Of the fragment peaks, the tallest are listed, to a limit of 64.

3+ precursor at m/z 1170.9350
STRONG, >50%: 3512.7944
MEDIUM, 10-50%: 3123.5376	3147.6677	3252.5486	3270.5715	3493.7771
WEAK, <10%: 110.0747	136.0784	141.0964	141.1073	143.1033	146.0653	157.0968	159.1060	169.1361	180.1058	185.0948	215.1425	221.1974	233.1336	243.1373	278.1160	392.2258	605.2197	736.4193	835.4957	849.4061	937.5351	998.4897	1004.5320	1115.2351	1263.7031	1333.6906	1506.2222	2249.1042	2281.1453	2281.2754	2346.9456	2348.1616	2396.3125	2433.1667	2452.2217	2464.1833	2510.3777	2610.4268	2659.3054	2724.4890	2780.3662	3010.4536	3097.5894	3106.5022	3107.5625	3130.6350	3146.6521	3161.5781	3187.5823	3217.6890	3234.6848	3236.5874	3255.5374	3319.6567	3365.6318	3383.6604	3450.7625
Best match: NYSPYYNTIDDLK[+304.2054]DQIVDLTVGNNK[+304.2054] [0.60]
Neutral mass: 3509.783 Da
What each peak is: 736.4193 -> y4, 835.4957 -> y5, 1263.7031 -> y9, 3146.6521 -> y22, 278.1160 -> b2, 2659.3054 -> b20-NH3, 136.0784 -> imm. Y, 3147.6677 -> y22 13C

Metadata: Organism of origin: Mus musculus. Sample details: genotype: wild type; material: skeletal muscle; extract: bead-bound proteins from SOD1 pull-down. Proteins were cut into peptides with trypsin. Instrument = 5800 TOF/TOF.